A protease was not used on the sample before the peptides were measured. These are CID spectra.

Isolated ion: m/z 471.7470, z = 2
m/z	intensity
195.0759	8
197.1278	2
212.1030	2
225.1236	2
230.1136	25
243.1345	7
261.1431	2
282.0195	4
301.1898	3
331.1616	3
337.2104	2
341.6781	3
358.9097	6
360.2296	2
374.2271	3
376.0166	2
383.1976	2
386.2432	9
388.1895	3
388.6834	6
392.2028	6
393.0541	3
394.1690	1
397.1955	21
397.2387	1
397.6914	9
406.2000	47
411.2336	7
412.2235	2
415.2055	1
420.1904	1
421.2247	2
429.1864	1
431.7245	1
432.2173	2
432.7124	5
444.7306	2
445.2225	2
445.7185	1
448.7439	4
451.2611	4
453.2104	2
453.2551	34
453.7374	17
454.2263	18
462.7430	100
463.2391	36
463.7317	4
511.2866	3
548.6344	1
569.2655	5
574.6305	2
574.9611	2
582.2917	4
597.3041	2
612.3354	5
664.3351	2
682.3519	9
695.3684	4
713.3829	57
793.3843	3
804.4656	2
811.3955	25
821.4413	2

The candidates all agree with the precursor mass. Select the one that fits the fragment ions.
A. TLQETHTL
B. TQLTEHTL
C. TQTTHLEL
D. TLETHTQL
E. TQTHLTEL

Best fit: C

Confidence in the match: 99%
Annotation: b2-H2O (212.1030), b2 (230.1136), y2-H2O (243.1345), y2 (261.1431), b3 (331.1616), b6²⁺ (341.6781), y3 (374.2271), b7-H2O²⁺ (397.1955), b7-NH3²⁺ (397.6914), b7²⁺ (406.2000), y7-H2O²⁺ (412.2235), y7²⁺ (421.2247), p-H2O²⁺ (462.7430), p-NH3²⁺ (463.2391), y4 (511.2866), b5 (569.2655), y5 (612.3354), b6-H2O (664.3351), b6 (682.3519), y6-H2O (695.3684), y6 (713.3829), b7-H2O (793.3843), b7 (811.3955)